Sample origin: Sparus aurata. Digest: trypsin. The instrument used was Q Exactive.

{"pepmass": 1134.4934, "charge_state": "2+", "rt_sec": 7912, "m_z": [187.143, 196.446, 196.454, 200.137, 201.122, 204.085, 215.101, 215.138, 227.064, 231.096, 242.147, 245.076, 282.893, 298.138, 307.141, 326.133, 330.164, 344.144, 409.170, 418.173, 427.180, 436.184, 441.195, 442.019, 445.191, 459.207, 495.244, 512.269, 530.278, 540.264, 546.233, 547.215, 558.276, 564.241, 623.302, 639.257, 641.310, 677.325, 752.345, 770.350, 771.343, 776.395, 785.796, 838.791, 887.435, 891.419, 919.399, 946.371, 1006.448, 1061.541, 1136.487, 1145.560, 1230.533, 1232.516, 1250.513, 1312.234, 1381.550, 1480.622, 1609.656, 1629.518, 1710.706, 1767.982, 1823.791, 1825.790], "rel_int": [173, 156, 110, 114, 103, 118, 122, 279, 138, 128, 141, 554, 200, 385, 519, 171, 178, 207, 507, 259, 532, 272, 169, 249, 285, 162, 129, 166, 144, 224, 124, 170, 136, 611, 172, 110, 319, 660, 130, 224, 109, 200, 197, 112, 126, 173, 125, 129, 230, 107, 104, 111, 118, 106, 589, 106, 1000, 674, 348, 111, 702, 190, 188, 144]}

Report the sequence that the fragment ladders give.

From precursor m/z 1134.4934 and charge 2+, the neutral mass comes to 2266.972 Da.

The y ions, taken from the C-terminus, build up from water plus a proton (19.018):
y2 307.141: +288.123 = a gap that could be C(+57.02) + K
y3 436.184: +129.043 = E
y4 564.241: +128.057 = Q
y5 677.325: +113.084 = L/I
y6 776.395: +99.070 = V
y7 891.419: +115.024 = D
y8 1006.448: +115.029 = D
y10 1250.513: +244.065 = a gap that could be D + E
y11 1381.550: +131.037 = M
y12 1480.622: +99.072 = V
y13 1609.656: +129.034 = E
y14 1710.706: +101.050 = T
y15 1823.791: +113.085 = L/I
From the last y ion up to MH+: 444.19 = a stretch of undetermined residues

b series, reading in from the N-terminus, initial value a proton (1.007):
b2 245.076: +244.069 = a gap that could be D + E, or M(+15.99) + P
b3 344.144: +99.068 = V
b4 445.191: +101.047 = T
b5 558.276: +113.085 = L/I
b ion 887.435: +329.159 = a stretch of undetermined residues

Partial sequence: {244.069}VTLTEVM{244.065}DDVLQE{288.123}. Each L may be isoleucine.

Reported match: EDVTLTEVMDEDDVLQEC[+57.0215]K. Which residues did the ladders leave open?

- ED: calculated 244.070, observed 244.069
- DE: calculated 244.070, observed 244.065
- C[+57.0215]K: calculated 288.126, observed 288.123
Its calculated mass is 2266.982 Da, and the precursor gives 2266.972.

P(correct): 0.99
Marked peaks:
mz,ion
187.143,internal-TL-CO
201.122,internal-VT
215.101,internal-DV
215.138,internal-TL
227.064,b2-H2O+
231.096,internal-TE
242.147,internal-LQ
245.076,b2+
307.141,y2+
326.133,b3-H2O+
330.164,internal-TEV
344.144,b3+
418.173,y3-H2O+
427.180,b4-H2O+
436.184,y3+
445.191,b4+
530.278,a5+
540.264,b5-H2O+
546.233,y4-H2O+
547.215,y4-NH3+
558.276,b5+
564.241,y4+
641.310,b6-H2O+
677.325,y5+
770.350,b7-H2O+
776.395,y6+
887.435,b8+
891.419,y7+
1006.448,y8+
1232.516,y10-H2O+
1250.513,y10+
1381.550,y11+
1480.622,y12+
1609.656,y13+
1710.706,y14+
1823.791,y15+